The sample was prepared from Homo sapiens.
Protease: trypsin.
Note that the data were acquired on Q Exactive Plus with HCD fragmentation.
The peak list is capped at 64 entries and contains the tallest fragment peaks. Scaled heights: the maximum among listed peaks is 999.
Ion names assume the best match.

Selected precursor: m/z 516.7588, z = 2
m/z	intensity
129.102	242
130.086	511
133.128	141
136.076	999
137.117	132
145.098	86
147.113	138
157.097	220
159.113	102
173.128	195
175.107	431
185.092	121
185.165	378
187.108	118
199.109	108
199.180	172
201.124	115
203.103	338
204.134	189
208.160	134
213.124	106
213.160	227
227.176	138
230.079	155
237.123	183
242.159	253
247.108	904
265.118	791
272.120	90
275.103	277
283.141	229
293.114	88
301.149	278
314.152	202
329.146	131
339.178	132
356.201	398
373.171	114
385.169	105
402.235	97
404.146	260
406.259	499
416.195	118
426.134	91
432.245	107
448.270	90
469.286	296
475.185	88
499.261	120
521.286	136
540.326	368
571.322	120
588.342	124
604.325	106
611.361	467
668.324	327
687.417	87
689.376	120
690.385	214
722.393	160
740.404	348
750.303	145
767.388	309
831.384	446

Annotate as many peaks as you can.
242.159 [y2], 356.201 [y3], 469.286 [y4], 540.326 [y5], 611.361 [y6], 740.404 [y7], 293.114 [b2], 137.117 [y1-H2O], 339.178 [y3-NH3], 722.393 [y7-H2O], 275.103 [b2-H2O], 404.146 [b3-H2O], 475.185 [b4-H2O], 265.118 [a2], 136.076 [imm(Y)]

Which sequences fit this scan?
EYEAALNSK[+8.0142]
How sure: 99%
Alternative assignments: n/a

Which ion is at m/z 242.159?
The ion at m/z 242.159 is y2, corresponding to the last 2 residues (SK), charge 1+.

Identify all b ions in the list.
b2.

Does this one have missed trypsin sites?
No.